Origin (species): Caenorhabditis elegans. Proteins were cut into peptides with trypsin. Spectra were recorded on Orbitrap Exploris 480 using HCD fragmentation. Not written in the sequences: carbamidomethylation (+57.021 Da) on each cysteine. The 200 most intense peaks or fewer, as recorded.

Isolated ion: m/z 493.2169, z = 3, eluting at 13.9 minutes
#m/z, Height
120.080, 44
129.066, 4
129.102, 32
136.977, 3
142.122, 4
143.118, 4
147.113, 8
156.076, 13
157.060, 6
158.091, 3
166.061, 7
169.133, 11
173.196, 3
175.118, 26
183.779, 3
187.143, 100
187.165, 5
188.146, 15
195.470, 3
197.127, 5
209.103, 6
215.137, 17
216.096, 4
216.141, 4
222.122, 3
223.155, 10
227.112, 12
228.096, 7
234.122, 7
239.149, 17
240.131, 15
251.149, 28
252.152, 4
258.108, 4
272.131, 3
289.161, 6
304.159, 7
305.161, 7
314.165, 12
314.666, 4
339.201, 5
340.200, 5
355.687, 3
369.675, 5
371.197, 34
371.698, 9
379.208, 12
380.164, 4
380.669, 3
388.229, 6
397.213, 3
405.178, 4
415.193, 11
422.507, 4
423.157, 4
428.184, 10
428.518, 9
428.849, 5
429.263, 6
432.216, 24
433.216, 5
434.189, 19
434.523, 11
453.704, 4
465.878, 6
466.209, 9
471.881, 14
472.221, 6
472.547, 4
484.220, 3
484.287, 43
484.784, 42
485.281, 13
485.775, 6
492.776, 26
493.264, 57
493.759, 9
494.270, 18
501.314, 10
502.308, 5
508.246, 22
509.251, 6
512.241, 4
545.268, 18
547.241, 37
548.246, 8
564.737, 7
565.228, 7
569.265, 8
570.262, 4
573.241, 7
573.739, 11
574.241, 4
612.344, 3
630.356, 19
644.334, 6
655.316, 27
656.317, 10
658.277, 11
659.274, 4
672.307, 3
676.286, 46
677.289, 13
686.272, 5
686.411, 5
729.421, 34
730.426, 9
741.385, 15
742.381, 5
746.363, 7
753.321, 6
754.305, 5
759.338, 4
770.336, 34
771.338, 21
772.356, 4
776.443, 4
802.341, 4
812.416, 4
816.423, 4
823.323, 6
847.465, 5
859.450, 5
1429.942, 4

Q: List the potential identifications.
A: LHQEFM[Oxidation]EDQER
Confidence: very strong, 99%

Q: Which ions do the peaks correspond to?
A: F immonium 120.080, y1-NH3 158.091, y1 175.118, a2 223.155, b2 251.149, b2 iso1 252.152, y2 304.159, b3 379.208, y3-NH3 415.193, y3 432.216, y3 iso1 433.216, b7++ 466.209, prec-CH4SO+++ 471.881, b4 508.246, b4 iso1 509.251, y4 547.241, y4 iso1 548.246, b5 655.316, b5 iso1 656.317, y5-H2O 658.277, y5-H2O iso1 659.274, y5 676.286, y5 iso1 677.289, b6 802.341, y6 823.323

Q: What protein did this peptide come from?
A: MYND-type domain-containing protein (bra-1, Q20741), residues 63 to 73.

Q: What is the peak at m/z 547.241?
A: For m/z 547.241, the assignment is y4: the last 4 residues (DQER), charge 1+.

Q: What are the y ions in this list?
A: y1, y2, y3, y4, y5 and y6.

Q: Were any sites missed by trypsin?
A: Missed cleavages: none.